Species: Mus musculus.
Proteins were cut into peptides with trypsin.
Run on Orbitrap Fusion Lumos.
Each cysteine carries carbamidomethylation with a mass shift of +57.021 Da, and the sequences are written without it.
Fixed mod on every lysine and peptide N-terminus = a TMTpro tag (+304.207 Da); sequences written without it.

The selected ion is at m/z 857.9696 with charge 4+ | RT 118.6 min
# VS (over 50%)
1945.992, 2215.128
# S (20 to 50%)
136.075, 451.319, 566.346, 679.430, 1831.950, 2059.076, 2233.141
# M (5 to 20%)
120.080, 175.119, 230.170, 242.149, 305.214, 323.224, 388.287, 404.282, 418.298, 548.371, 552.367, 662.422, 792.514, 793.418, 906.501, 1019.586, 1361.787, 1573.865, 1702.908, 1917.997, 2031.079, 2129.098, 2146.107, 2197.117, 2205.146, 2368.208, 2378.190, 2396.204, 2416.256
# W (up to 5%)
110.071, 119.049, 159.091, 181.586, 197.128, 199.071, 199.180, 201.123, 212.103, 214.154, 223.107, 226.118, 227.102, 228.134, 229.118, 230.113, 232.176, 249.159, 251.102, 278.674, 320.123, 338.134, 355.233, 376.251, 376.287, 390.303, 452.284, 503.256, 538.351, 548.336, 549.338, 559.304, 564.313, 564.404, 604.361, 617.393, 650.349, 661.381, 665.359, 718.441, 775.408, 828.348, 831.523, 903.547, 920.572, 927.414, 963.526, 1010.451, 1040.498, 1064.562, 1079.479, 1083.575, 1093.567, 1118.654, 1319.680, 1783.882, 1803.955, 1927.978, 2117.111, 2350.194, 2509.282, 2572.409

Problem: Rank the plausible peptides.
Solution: VCTQLLVSRPDEENISSYLQLLDK (99%)

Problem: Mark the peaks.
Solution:
| m/z | ion |
|---|---|
| 136.075 | Y immonium |
| 201.123 | int IS |
| 212.103 | int TQ-18 |
| 214.154 | int QL-28 |
| 223.107 | int SY-28 |
| 228.134 | int NI |
| 229.118 | int LD |
| 230.113 | int TQ |
| 242.149 | int QL |
| 251.102 | int SY |
| 305.214 | intact tag |
| 320.123 | int SSY-18 |
| 338.134 | int SSY |
| 355.233 | int QLL |
| 376.287 | a1 |
| 404.282 | b1 |
| 451.319 | y1 |
| 548.336 | y2-18 |
| 564.313 | b2 |
| 566.346 | y2 |
| 665.359 | b3 |
| 679.430 | y3 |
| 775.408 | b4-18 |
| 792.514 | y4 |
| 793.418 | b4 |
| 903.547 | y5-17 |
| 906.501 | b5 |
| 920.572 | y5 |
| 1019.586 | b6 |
| 1064.562 | b16-18^2 |
| 1118.654 | b7 |
| 1361.787 | b9 |
| 1573.865 | b11 |
| 1702.908 | b12 |
| 1803.955 | a13 |
| 1831.950 | b13 |
| 1917.997 | a14 |
| 1927.978 | b14-18 |
| 1945.992 | b14 |
| 2031.079 | a15 |
| 2059.076 | b15 |
| 2129.098 | b16-17 |
| 2146.107 | b16 |
| 2205.146 | a17 |
| 2215.128 | b17-18 |
| 2233.141 | b17 |
| 2368.208 | a18 |
| 2378.190 | b18-18 |
| 2396.204 | b18 |
| 2509.282 | b19 |

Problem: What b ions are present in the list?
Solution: b1, b2, b3, b4, b5, b6, b7, b9, b11, b12, b13, b14, b15, b16, b17, b18 and b19.